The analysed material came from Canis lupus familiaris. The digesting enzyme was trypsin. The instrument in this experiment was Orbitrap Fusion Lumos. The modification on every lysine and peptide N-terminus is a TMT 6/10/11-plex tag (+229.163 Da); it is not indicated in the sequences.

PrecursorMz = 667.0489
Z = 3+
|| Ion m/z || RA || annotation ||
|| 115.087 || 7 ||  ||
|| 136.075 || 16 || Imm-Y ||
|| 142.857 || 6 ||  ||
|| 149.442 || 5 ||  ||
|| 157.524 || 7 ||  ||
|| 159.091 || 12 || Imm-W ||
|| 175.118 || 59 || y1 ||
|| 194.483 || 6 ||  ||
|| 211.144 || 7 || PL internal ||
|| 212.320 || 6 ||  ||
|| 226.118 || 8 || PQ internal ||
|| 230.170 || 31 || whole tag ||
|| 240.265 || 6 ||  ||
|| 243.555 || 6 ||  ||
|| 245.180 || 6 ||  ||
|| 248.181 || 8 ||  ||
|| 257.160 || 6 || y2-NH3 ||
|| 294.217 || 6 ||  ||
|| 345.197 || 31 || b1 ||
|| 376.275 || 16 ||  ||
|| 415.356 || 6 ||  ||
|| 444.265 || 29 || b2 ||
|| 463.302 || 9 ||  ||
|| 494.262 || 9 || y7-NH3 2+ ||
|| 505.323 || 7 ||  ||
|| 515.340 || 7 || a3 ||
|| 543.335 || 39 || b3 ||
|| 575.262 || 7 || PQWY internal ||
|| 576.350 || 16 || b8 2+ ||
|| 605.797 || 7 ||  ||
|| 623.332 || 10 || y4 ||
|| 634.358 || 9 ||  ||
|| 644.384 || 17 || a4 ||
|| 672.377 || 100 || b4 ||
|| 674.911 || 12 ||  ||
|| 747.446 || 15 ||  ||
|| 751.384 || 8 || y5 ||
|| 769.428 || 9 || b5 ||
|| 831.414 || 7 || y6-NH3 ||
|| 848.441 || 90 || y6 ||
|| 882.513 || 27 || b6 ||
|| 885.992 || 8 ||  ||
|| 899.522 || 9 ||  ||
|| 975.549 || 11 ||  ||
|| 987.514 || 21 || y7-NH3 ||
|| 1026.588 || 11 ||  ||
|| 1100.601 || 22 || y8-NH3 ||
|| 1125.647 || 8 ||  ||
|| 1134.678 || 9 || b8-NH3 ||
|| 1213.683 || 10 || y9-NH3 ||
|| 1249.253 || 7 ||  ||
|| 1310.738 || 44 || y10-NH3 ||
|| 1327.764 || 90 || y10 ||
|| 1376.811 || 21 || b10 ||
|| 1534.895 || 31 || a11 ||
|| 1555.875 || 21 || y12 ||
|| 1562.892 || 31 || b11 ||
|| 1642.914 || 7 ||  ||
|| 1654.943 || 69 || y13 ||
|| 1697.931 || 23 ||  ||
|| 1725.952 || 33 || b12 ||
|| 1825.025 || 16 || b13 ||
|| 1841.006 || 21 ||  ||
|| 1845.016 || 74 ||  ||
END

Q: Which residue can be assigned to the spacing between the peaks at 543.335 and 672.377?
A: Difference 129.042, in line with glutamate (E) (residue mass 129.043).

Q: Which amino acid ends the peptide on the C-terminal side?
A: Residue: arginine (R).

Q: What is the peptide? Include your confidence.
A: DVVEPLLRPQWYVR (very high, 99%)

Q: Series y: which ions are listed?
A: y1, y4, y5, y6, y10, y12 and y13.

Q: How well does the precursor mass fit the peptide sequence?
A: The calculated m/z comes out at 667.0491, for an error of -0.3 ppm.

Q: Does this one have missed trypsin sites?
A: There are none.